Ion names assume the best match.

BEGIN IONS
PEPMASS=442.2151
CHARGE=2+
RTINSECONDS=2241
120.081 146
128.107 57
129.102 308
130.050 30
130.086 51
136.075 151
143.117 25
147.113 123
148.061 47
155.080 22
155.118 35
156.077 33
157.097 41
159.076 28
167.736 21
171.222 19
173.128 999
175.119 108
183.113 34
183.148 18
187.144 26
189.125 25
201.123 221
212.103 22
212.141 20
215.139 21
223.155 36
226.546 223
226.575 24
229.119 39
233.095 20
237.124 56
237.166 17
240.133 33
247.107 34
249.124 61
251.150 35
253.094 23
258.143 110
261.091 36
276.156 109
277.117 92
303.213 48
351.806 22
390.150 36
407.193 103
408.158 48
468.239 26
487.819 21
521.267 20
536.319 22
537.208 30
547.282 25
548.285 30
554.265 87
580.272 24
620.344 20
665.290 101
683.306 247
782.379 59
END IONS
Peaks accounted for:
173.128,a2
129.102,y1-H2O
683.306,y5
201.123,b2
120.081,F immonium
147.113,y1
258.143,y2-H2O
276.156,y2
407.193,y3
665.290,y5-H2O
277.117,EF internal
554.265,y4
249.124,EF-CO internal
782.379,y6
130.086,y1-NH3
408.158,EFM internal
229.119,VE internal
390.150,EFM-H2O internal
261.091,ME internal
183.113,b2-H2O
233.095,ME-CO internal
Sequences that fit:
* TVEFMEK: near certain, 99%
Calculated mass: 882.4157 Da | Mass error: -0.1 ppm | Matched intensity: 67% | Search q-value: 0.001 | Protein's organism: Fervidobacterium changbaicum | Observed mass: 882.416 Da | Specificity: one end was not made by the enzyme

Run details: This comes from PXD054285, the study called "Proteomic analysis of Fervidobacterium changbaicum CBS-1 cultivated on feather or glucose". The sample was obtained from Fervidobacterium changbaicum. Recorded for this sample: strain: CBS-1; genome: CP026721. Peptides were generated by digestion with trypsin. Instrument used: Orbitrap Exploris 480.